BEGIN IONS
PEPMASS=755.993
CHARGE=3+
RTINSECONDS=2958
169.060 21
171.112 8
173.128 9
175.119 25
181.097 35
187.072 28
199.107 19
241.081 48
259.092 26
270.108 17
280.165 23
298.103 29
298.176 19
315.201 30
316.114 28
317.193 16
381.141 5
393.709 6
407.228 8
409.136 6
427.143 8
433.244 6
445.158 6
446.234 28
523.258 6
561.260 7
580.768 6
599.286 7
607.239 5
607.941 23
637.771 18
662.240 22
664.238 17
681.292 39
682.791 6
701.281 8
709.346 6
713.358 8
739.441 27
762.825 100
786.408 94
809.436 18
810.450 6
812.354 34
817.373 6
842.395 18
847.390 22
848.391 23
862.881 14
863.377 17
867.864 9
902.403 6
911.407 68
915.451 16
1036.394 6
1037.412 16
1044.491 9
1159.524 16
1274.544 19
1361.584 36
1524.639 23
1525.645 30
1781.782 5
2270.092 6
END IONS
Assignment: EGEEPTVYSDDEEPKDEAAR
Est. probability: 99%
Intensity explained: 73%; Bond coverage: 16 of 19; Taxon: Rattus norvegicus; Observed mass: 2264.957 Da; Stretches of unproven order: E1-G2, P14-K15
Peak assignments:
ion	m/z
b2-H2O	169.06
internal PT-CO	171.11
y1	175.12
internal PT-H2O	181.10
b2	187.07
internal PT	199.11
internal EE-H2O	241.08
internal EE	259.09
internal PTV-H2O	280.17
b3-H2O	298.10
internal PTV	298.18
b3	316.11
y3	317.19
y7^2+	393.71
b4-H2O	427.14
b4	445.16
y4	446.23
y5	561.26
y11^2+	637.77
y12^2+	681.29
y13^2+	762.83
y7	786.41
y14^2+	812.35
y15^2+	862.88
y15^2+ iso1	863.38
y16-H2O^2+	902.40
y16^2+	911.41
y8	915.45
b19-H2O^2+	1037.41
y9	1044.49
y10	1159.52
y11	1274.54
y12	1361.58
y13	1524.64
y13 iso1	1525.65

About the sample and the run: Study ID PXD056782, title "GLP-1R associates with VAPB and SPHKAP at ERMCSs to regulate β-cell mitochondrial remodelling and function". This one is from Rattus norvegicus. The digestion used trypsin. Spectra from Q Exactive, fragmentation method HCD.